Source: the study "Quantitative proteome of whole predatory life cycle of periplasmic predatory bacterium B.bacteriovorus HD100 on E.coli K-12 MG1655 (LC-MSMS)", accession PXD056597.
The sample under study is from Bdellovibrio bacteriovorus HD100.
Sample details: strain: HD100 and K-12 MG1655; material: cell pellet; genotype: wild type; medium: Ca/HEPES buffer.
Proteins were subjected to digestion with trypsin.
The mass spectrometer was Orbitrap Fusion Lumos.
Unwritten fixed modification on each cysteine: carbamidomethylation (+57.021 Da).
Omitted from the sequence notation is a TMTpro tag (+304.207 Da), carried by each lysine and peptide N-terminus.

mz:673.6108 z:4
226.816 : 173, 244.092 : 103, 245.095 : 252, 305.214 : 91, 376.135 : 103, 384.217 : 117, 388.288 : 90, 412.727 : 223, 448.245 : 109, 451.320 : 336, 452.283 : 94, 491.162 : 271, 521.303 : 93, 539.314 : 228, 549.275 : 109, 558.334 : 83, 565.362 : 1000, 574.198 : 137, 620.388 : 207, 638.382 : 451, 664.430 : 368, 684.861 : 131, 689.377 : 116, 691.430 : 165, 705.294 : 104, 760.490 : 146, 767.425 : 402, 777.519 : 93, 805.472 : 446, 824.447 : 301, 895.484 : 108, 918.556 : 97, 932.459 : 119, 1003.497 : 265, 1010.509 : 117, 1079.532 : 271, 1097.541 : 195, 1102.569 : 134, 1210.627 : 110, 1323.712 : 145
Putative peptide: FSVEGADSILPM(+15.99)MDTLVNK, tentative, 50%; alternatively FSVEGADSILPMM(+15.99)DTLVNK, tentative, 50%
The fragments leave the site open.
From protein: oxoglutarate dehydrogenase (succinyl-transferring) (sucA, Q6MJP2); Location: 187-205; Neutral mass: 2690.414 Da
Fragment ions, taking the likeliest candidate: y1 451.32; y2 565.36; y3 664.43; y4 777.52; y9^2+ 684.86; b1 452.28; b2 539.31; b3 638.38; b4 767.43; b5 824.45; b6 895.48; b7 1010.51; b8 1097.54; b9 1210.63; b10 1323.71; y4-17 760.49; b2-18 521.30; b8-18 1079.53; int GAD 244.09; int PM(+15.99) 245.10; int PM(+15.99)M 376.14; int PM(+15.99)MD 491.16; int PM(+15.99)MDTL 705.29; whole tag 305.21
Probable co-eluting peptide: TTLANIVANEMGVNLR, charge 3, m/z 674.04; its peaks: y5 558.33; y6 689.38; b4 691.43; b5 805.47; b6 918.56; y8 932.46; y9 1003.50; y10 1102.57